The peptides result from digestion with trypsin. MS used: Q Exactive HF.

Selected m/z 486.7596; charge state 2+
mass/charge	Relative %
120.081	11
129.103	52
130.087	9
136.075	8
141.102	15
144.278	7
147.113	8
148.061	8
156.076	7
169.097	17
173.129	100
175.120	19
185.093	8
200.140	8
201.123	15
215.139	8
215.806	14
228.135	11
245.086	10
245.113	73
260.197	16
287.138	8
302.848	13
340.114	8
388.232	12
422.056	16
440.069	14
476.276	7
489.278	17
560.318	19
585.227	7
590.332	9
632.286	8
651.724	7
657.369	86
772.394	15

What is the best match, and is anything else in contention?
TVDPATGVGR, 99%

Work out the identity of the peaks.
[(173.129, "a2+"), (657.369, "y7+"), (175.120, "y1+"), (560.318, "y6+"), (169.097, "int. PA"), (489.278, "y5+"), (201.123, "b2+"), (141.102, "int. PA-CO"), (772.394, "y8+"), (388.232, "y4+")]

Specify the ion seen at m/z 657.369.
The peak at m/z 657.369 is y7+: the last 7 residues (PATGVGR), charge 1+.

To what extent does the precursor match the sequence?
Referenced to the computed m/z of 486.7591, the error is +1.1 ppm.

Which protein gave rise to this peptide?
Succinate dehydrogenase [ubiquinone] iron-sulfur subunit, mitochondrial (Aud_005847, A0A8H3N7Z0, Aspergillus udagawae), residues 29 to 38; number of other genes with the same peptide: 3.